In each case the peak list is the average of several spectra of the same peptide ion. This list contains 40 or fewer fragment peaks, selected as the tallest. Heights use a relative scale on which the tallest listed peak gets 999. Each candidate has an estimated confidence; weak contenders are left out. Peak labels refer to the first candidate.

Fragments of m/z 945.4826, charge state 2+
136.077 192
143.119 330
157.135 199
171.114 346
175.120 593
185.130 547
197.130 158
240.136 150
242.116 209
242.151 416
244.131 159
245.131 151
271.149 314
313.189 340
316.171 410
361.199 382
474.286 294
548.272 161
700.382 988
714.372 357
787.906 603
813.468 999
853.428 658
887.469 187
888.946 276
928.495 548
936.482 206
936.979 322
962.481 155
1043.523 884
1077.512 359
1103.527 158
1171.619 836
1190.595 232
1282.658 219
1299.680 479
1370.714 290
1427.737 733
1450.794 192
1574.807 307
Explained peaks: 157.135 -> a2 | 175.120 -> y1 | 185.130 -> b2 | 244.131 -> internal KD | 316.171 -> b3 | 361.199 -> y2 | 474.286 -> y3 | 700.382 -> y5 | 714.372 -> y12^2 | 787.906 -> y13^2 | 813.468 -> y6 | 853.428 -> y14^2 | 888.946 -> y15^2 | 928.495 -> y7 | 936.482 -> precursor-H2O^2 | 936.979 -> precursor-NH3^2 | 962.481 -> b9 | 1043.523 -> y8 | 1077.512 -> b10 | 1171.619 -> y9 | 1190.595 -> b11 | 1282.658 -> y10-NH3 | 1299.680 -> y10 | 1370.714 -> y11 | 1427.737 -> y12 | 1574.807 -> y13
Likeliest peptide: LAMFGAQKDDLPEIWR, probability 99%
Chemical formula: C86H132N22O24S
Theoretical neutral mass: 1888.9506 Da
Matched intensity: 78%
Protein match: Nitrite reductase (NADH) large subunit (nirB, P08201)
Position in protein: 603-618

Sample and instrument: The sample was sourced from Escherichia coli. Method used for fragmentation: HCD.